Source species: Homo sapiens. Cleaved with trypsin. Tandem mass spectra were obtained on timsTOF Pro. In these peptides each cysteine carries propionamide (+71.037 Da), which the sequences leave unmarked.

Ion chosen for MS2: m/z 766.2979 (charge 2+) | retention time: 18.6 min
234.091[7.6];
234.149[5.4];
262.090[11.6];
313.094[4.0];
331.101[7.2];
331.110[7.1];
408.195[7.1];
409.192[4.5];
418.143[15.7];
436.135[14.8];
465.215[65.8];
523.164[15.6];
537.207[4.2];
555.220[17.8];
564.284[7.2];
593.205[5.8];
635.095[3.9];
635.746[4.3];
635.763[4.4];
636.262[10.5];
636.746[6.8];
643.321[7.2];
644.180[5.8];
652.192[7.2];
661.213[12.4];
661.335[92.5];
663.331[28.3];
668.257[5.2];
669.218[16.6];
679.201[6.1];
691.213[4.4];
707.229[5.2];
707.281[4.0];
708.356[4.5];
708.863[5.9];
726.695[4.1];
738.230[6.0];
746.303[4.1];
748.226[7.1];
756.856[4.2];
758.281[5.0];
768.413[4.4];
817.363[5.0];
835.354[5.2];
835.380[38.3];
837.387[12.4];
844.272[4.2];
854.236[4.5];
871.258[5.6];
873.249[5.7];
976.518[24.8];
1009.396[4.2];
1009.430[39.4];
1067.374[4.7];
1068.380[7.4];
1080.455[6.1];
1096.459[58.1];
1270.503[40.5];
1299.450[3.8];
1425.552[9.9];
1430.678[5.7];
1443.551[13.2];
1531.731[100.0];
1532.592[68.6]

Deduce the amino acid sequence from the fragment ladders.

The precursor ion at m/z 766.2979 carries charge 2+, so its neutral mass is 1530.581 Da.

The y-ion series, read from the C-terminus, with a start of 19.018 (water plus a proton):
y2 234.149: +215.131 = possibly K + S
y3 408.195: +174.046 = C(+71.04)
y4 465.215: +57.020 = G
y5 564.284: +99.069 = V
y6 661.335: +97.051 = P
y7 835.380: +174.045 = C(+71.04)
y8 1009.430: +174.050 = C(+71.04)
y9 1096.459: +87.029 = S
y10 1270.503: +174.044 = C(+71.04)
How far from the last y ion to MH+? 261.09 = possibly C(+71.04) + S, or M(+15.99) + N

b series, N-terminal end first, starting from the mass of a proton (1.007):
b2 262.090: +261.083 = possibly C(+71.04) + S, or M(+15.99) + N
b3 436.135: +174.045 = C(+71.04)
b4 523.164: +87.029 = S
b6 871.258: +348.094 = possibly C(+71.04) + C(+71.04)
b8 1067.374: +196.116 = possibly P + V

Combined: [261.083]CSCCPVGC[215.131]. These steps give only the mass of each gap.

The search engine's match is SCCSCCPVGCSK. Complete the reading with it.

- SC(pam): calculated 261.078, observed 261.083
- SK: calculated 215.127, observed 215.131
The peptide's calculated mass is 1530.576 Da.

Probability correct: 0.99
Peak labels: 234.09: a2, 234.15: y2, 262.09: b2, 408.20: y3, 409.19: y7-H2O^2, 436.14: b3, 465.22: y4, 523.16: b4, 564.28: y5, 635.76: y10^2, 643.32: y6-H2O, 661.34: y6, 679.20: b5-H2O, 817.36: y7-H2O, 835.38: y7, 871.26: b6, 1009.43: y8, 1067.37: b8, 1096.46: y9, 1270.50: y10